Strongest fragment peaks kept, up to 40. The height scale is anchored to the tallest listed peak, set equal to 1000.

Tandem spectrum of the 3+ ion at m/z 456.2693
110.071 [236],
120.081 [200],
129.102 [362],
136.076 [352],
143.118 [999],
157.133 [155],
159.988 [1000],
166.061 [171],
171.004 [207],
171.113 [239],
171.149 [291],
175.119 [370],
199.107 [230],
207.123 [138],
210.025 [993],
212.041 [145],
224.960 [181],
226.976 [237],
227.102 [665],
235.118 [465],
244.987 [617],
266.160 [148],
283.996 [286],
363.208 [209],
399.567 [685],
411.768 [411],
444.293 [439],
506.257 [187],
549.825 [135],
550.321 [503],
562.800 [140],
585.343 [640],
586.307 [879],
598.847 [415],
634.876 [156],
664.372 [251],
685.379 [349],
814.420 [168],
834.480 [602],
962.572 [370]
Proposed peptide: AVPHKGLGYGVLR
How sure: 99%
Molecular formula: C63H103N19O15
Monoisotopic mass: 1365.7881 Da
Precursor error: -1.5 ppm
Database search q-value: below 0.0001
From protein: PvdL (pvdL, Q9I157)
Protein's organism: Pseudomonas aeruginosa
Neutral mass: 1365.786 Da
Order taken from the database: A1-V2, G6-L7, G8-Y9, G10-L12
Peak identities: immonium H 110.071, immonium Y 136.076, a2 143.118, b2 171.113, y1 175.119, y11(3+) 399.567, y4 444.293, y10(2+) 550.321, y11(2+) 598.847, y6 664.372, y8 834.480, y9 962.572

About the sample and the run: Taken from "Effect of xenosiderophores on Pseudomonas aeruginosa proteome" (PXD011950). The sample under study is from Pseudomonas aeruginosa PAO1. The protease here was trypsin. The instrument in this experiment was Q Exactive.